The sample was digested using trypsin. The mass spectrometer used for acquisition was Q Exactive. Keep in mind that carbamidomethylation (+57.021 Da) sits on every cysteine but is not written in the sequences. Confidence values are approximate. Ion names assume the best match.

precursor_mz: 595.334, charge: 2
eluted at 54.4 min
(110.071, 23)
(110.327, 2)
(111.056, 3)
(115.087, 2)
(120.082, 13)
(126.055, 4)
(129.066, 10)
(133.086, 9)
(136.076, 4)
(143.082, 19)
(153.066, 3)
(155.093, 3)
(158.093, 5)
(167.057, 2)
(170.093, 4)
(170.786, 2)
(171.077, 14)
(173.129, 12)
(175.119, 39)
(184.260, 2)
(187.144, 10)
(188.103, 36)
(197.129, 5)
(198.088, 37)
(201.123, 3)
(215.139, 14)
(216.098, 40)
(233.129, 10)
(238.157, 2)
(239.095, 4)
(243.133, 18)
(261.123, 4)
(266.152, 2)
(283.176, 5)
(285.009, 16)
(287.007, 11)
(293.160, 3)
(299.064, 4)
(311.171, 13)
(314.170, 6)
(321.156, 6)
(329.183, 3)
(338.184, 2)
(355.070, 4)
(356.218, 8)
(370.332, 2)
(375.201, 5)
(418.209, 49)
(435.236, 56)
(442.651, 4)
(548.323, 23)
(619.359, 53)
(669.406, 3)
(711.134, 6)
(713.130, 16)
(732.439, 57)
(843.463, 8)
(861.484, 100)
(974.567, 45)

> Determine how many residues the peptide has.
10 residues.

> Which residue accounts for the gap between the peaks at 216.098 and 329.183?
The observed gap, 113.085, agrees with the residue mass of leucine or isoleucine (L/I), 113.084.

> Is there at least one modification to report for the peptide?
Modifications to report: none.

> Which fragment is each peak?
imm Y = 136.08; y1-17 = 158.09; y1 = 175.12; internal TI-28 = 187.14; a2 = 188.10; internal TI-18 = 197.13; b2-18 = 198.09; internal TI = 215.14; b2 = 216.10; internal PY-28 = 233.13; internal IE = 243.13; internal PY = 261.12; b3-18 = 311.17; internal ELA = 314.17; y2-17 = 321.16; b3 = 329.18; y2 = 338.18; internal IEL = 356.22; y3-17 = 418.21; y3 = 435.24; y4 = 548.32; y5 = 619.36; y6 = 732.44; y7 = 861.48; y8 = 974.57

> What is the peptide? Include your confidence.
NTIELAIPYR (very high, 99%)

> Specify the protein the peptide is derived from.
YibE/F-like protein (HMPREF9195_01409, A0AA87NPT4, Treponema medium), residues 111 to 120.

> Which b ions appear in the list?
b2 and b3.

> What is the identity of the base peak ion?
The ion observed at m/z 861.484 is y7. It represents the last 7 residues (ELAIPYR), charge 1+.